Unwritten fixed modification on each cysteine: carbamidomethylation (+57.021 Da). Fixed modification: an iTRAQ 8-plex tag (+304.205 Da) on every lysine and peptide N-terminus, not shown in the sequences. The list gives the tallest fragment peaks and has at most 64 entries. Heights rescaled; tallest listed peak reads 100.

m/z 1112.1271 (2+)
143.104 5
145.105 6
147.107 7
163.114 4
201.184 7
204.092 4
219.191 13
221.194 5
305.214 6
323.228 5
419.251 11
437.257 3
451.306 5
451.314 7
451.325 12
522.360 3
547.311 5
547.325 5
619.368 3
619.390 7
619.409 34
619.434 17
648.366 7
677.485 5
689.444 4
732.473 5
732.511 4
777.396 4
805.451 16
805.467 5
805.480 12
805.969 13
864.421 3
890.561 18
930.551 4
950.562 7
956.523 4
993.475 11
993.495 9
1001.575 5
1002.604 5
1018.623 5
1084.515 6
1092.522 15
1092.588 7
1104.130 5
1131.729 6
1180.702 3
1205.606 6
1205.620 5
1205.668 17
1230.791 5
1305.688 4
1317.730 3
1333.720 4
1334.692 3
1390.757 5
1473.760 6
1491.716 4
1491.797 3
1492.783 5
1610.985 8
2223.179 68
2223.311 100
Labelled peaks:
ion	m/z
y1 +K	451.314
y2 +A	522.360
y3 +P	619.409
y6 +GTL	890.561
y7 +Q	1018.623
y9 +VI	1230.791
b1 +N	419.251
b2 +Q	547.311
b3 +T	648.366
b4 +E	777.396
b5 +S	864.421
b6 +E	993.475
b8 +VI	1205.620
y7-NH3	1001.575
b11-H2O	1473.760
whole tag	305.214
Likeliest peptide: NQTESEVIQGTLPAK (confident)
Modifications: only the fixed ones; Molecular formula: C82[13C]14H163N25[15N]2O32; Calculated mass: 2222.2368 Da; Precursor error: +1.3 ppm; Explained intensity: 22%; Bond coverage: 11 of 14; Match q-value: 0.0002; Measured neutral mass: 2222.240 Da; Residues whose order the peaks leave open: V7-I8, G10-L12

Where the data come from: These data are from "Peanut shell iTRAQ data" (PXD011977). Species sampled: Arachis hypogaea. Protease: trypsin. The instrument used was TripleTOF 5600.